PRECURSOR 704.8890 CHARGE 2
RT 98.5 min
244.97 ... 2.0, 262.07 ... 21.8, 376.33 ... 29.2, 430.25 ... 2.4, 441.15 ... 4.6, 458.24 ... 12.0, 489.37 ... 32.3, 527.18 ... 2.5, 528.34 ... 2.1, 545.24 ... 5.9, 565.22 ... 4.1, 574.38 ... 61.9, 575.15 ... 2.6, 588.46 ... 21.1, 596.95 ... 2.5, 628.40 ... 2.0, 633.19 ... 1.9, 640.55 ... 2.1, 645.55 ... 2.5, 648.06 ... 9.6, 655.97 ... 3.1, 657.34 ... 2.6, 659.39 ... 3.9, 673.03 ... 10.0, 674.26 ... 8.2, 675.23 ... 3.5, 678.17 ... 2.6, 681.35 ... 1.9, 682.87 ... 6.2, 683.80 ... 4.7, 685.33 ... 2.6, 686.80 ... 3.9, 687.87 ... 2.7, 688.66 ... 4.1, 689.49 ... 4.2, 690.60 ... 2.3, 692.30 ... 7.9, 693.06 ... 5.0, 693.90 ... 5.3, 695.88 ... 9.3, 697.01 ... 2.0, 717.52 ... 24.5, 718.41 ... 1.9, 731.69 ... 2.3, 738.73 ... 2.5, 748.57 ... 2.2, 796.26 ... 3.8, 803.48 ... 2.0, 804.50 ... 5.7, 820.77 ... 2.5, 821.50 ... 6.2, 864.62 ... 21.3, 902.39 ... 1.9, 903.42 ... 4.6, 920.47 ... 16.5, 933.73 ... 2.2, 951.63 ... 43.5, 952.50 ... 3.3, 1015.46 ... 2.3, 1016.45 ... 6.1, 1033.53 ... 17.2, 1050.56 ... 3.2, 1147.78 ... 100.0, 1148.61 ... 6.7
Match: NM[Oxidation]PVSFEVIK[TMT6plex]
Confidence in the match: almost certain
Could also be: n/a
Mods: oxidation on M2 and a TMT 6/10/11-plex tag on K10 | Theoretical neutral mass: 1407.7635 Da | Mass error: -0.0 ppm | Backbone bonds with an ion: 8 of 9 | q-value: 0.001 | From protein: Double-stranded RNA-binding protein Staufen homolog 2 (STAU2, Q9NUL3) | Location: 220-229 | Species: Homo sapiens | Order taken from the database: P3-V4
Annotation: b2 (262.07), y1 (376.33), a4 (430.25), b4-NH3 (441.15), b4 (458.24), y2 (489.37), b5-H2O (527.18), b5 (545.24), y8²⁺ (574.38), y3 (588.46), y9²⁺ (648.06), b6 (692.30), parent-H2O²⁺ (695.88), y4 (717.52), y4 iso1 (718.41), b7-H2O (803.48), b7 (821.50), y5 (864.62), b8-H2O (902.39), b8-NH3 (903.42), b8 (920.47), y6 (951.63), y6 iso1 (952.50), b9-H2O (1015.46), b9-NH3 (1016.45), b9 (1033.53), y8 (1147.78), y8 iso1 (1148.61)

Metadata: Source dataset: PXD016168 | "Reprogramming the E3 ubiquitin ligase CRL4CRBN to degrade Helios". The sample derives from Homo sapiens. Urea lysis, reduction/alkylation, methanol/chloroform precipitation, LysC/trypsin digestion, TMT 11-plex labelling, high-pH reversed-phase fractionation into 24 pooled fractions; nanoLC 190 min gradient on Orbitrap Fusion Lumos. Sample details: run type: fraction series; strain: Jurkat; material: cells; health: T-cell acute lymphoblastic leukemia cell line; time: 4 hours; tmt channels: vehicle (DMSO) x3, ALV1 1 µM, ALV2 1 µM; fraction: 12. Proteins were digested with trypsin. How were the spectra acquired? On Orbitrap Fusion Lumos, using CID. Expect fragment mass errors of up to 0.5 m/z.